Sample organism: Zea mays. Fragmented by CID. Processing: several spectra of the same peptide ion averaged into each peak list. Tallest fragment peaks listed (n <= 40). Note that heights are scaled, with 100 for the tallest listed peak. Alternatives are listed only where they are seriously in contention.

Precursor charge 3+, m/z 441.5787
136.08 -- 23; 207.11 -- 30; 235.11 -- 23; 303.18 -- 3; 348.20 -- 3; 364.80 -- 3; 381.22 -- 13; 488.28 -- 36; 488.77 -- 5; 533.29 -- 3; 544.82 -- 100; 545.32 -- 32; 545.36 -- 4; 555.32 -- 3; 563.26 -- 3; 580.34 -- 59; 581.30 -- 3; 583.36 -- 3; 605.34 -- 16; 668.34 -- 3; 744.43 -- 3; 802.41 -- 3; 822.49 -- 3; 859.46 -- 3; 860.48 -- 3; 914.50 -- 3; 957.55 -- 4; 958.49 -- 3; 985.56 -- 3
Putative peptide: YALVDRPVAYR
Estimated probability: 0.99
Mods: none
Chemical formula: C61H95N17O16
Share of listed intensity explained: 82%
Fragment assignments: 605.34 = y5, 303.18 = y5++, 381.22 = y6++, 488.28 = y8++, 544.82 = y9++, 580.34 = y10++, 235.11 = b2, 348.20 = b3, 914.50 = b8, 985.56 = b9, 744.43 = y6-NH3, 859.46 = y7-NH3, 957.55 = y8-H2O, 207.11 = a2, 136.08 = imm(Y)